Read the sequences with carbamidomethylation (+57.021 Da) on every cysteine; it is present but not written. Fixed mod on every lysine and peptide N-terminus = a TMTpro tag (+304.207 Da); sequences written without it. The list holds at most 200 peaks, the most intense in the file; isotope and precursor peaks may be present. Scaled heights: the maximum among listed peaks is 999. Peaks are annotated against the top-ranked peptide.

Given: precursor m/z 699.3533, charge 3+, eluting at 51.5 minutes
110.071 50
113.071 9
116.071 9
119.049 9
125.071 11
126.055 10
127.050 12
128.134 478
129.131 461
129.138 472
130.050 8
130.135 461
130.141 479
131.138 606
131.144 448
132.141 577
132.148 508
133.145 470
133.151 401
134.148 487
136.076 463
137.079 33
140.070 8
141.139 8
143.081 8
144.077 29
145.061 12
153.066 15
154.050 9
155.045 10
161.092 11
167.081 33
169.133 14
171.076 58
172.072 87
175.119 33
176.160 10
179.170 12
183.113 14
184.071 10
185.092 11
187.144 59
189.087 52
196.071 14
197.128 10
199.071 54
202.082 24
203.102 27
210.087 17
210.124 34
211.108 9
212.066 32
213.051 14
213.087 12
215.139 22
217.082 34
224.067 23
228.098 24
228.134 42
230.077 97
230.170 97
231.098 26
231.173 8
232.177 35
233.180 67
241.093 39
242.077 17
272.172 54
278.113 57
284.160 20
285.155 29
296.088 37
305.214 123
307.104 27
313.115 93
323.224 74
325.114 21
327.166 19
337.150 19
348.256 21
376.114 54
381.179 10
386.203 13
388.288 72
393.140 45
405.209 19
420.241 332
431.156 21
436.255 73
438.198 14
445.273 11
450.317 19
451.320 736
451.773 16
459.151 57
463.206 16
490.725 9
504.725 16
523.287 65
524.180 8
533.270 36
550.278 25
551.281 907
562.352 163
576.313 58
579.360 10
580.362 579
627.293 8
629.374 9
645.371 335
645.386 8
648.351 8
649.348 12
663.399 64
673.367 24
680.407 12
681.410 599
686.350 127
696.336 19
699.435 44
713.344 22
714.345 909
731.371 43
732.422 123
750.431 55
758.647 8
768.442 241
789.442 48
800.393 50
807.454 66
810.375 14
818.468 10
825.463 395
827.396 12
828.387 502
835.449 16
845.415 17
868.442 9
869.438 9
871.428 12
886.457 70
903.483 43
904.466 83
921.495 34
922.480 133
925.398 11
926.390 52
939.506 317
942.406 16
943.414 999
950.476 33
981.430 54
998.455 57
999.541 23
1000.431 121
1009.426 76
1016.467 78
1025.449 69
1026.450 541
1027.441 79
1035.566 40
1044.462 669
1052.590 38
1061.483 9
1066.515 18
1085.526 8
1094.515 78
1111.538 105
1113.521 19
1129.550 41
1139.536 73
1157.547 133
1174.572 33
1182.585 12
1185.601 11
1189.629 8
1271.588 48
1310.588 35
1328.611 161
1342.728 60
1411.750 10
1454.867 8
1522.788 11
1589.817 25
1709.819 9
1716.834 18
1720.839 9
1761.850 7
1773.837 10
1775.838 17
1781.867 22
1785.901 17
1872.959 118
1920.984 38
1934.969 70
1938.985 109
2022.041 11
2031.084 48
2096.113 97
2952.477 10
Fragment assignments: 127.050 -> int(GS-H2O), 128.134 -> tag reporter, 129.131 -> tag reporter, 129.138 -> tag reporter, 130.135 -> tag reporter, 130.141 -> tag reporter, 131.138 -> tag reporter, 131.144 -> tag reporter, 132.141 -> tag reporter, 132.148 -> tag reporter, 133.145 -> tag reporter, 133.151 -> tag reporter, 134.148 -> tag reporter, 136.076 -> imm(Y), 137.079 -> imm(Y) isotope, 144.077 -> int(NG-CO), 145.061 -> int(GS), 161.092 -> int(ST-CO), 171.076 -> int(ST-H2O), 172.072 -> int(NG), 187.144 -> int(TL-CO), 189.087 -> int(ST), 197.128 -> int(TL-H2O), 199.071 -> int(DT-H2O), 202.082 -> int(ND-CO), 203.102 -> int(TE-CO), 213.087 -> int(TE-H2O), 215.139 -> int(TL), 217.082 -> int(DT), 228.134 -> int(LN), 230.077 -> int(ND), 231.098 -> int(TE), 278.113 -> int(YN), 285.155 -> int(LNG), 305.214 -> intact tag, 386.203 -> int(TLNG), 393.140 -> int(YND), 420.241 -> b1, 451.320 -> y1, 523.287 -> a2, 524.180 -> int(MYND), 533.270 -> b2-H2O, 551.281 -> b2, 562.352 -> y2-H2O, 580.362 -> y2, 663.399 -> y3-H2O, 681.410 -> y3, 686.350 -> a3, 696.336 -> b3-H2O, 714.345 -> b3, 750.431 -> y4-H2O, 768.442 -> y4, 800.393 -> a4, 807.454 -> y5-H2O, 810.375 -> b4-H2O, 825.463 -> y5, 828.387 -> b4, 921.495 -> y6-H2O, 922.480 -> y6-NH3, 925.398 -> b5-H2O, 926.390 -> b5-NH3, 939.506 -> y6, 943.414 -> b5, 1016.467 -> a6, 1026.450 -> b6-H2O, 1027.441 -> b6-NH3, 1035.566 -> y7-NH3, 1044.462 -> b6, 1052.590 -> y7, 1129.550 -> a7, 1139.536 -> b7-H2O, 1157.547 -> b7, 1271.588 -> b8, 1310.588 -> b9-H2O, 1328.611 -> b9
Best match: DMYNDTLNGSTEK
Assignment confidence: 99%
Competing matches: n/a
Modified residues: only the fixed ones | Elemental formula: C76[13C]14H144N18[15N]4O32S | Mass error: -0.4 ppm | Matched intensity: 80% | Bonds covered: 12 of 12 | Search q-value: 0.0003 | Protein's organism: Rattus norvegicus | Observed mass: 2095.038 Da

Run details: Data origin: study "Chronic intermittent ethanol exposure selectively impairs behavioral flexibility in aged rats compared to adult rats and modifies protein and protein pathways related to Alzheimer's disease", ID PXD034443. The sample derives from Rattus norvegicus. Sample conditions: material: hippocampus; time: aged (70 weeks old at start); tmt mix: ethanol gavage and water gavage rats; fraction: 18. Protease used: trypsin. Spectra from Q Exactive HF.